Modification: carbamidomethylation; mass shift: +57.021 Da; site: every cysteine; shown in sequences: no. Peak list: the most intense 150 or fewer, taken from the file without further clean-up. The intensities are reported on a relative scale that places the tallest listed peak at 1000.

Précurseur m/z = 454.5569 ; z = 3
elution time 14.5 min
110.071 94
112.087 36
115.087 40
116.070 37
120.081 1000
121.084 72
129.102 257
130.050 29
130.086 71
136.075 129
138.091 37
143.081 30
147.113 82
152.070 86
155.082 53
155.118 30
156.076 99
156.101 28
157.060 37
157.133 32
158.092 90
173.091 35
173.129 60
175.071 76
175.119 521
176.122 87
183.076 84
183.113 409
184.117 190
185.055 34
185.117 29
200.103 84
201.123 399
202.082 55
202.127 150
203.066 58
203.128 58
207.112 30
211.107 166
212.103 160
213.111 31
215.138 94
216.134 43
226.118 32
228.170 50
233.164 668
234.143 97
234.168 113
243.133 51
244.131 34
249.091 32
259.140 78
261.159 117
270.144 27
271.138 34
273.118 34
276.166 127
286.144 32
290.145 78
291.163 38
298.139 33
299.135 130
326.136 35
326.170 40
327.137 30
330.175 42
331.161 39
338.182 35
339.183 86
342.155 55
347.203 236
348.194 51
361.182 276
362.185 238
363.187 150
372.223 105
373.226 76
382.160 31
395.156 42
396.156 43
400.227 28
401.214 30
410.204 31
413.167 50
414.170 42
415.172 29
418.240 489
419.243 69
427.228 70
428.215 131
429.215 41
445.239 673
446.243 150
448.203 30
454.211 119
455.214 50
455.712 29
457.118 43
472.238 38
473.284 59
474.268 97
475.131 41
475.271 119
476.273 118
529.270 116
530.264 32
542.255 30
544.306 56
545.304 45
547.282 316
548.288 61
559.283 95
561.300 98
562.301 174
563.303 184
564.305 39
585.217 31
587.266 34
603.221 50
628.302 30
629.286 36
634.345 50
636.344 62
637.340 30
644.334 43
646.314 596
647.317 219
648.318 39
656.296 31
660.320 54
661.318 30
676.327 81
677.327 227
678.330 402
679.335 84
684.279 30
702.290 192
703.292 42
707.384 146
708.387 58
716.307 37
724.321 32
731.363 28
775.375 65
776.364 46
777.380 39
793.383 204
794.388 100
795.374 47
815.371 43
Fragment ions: 175.119 y1, 418.240 y4, 547.282 y5, 347.203 y3, 702.290 b6, 276.166 y2, 529.270 y5-18, 158.092 y1-17, 176.122 y1 M+1, 259.140 y2-17, 419.243 y4 M+1, 548.288 y5 M+1, 228.170 b2, 815.371 b7, 703.292 b6 M+1, 330.175 y3-17, 472.238 b4, 112.087 imm(R-17), 587.266 b5, 401.214 y4-17, 684.279 b6-18, 400.227 y4-18
Peptide call: VKEDDDLEAATR [0.99]
PTMs: none
Chemical formula: C55H92N16O24
Theoretical neutral mass: 1360.6470 Da
Error: +1.3 ppm
Share of listed intensity explained: 18%

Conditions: The sample was digested using trypsin. Fragmentation: HCD; instrument: Q Exactive.